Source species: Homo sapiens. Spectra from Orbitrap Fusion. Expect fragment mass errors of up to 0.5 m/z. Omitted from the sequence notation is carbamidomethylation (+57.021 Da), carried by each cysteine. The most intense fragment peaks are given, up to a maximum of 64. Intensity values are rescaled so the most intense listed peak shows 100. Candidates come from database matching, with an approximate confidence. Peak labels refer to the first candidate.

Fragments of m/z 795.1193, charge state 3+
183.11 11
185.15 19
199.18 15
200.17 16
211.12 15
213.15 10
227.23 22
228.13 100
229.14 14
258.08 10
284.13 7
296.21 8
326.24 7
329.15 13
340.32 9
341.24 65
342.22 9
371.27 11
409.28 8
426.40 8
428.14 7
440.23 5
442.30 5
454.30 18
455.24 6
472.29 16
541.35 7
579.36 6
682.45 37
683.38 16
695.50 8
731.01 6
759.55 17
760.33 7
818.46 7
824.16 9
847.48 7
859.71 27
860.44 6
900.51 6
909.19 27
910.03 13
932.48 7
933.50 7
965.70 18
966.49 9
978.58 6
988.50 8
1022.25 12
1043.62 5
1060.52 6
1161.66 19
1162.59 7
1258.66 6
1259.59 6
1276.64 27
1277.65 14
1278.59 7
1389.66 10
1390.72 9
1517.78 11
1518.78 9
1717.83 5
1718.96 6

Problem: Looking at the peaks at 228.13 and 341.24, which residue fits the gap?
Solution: A residue mass of 113.08, that of leucine or isoleucine (L/I), matches the observed gap of 113.11.

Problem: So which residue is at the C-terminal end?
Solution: Lysine, symbol K.

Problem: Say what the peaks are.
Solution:
  284.13 y2
  371.27 y3
  472.29 y4
  682.45 y6
  818.46 y7
  932.48 y8
  1060.52 y9
  1161.66 y10
  1276.64 y11
  1389.66 y12
  695.50 y12 2+
  731.01 y13 2+
  1517.78 y14
  759.55 y14 2+
  824.16 y15 2+
  1717.83 y16
  859.71 y16 2+
  909.19 y17 2+
  965.70 y18 2+
  1022.25 y19 2+
  228.13 b2
  341.24 b3
  454.30 b4
  1043.62 y9-NH3
  1258.66 y11-H2O
  1259.59 y11-NH3
  211.12 b2-NH3
  200.17 a2
  426.40 y11 3+ or a4
  683.38 y6 isotope
  1162.59 y10 isotope
  1277.65 y11 isotope
  1390.72 y12 isotope
  1518.78 y14 isotope
  1718.96 y16 isotope

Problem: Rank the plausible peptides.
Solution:
* LNIIIVAEGAIDTQNK[Label:13C(6)15N(2)]PITSEK[Label:13C(6)15N(2)]	secure

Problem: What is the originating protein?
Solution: ATP-dependent 6-phosphofructokinase, platelet type (PFKP, Q01813), residues 266 to 287.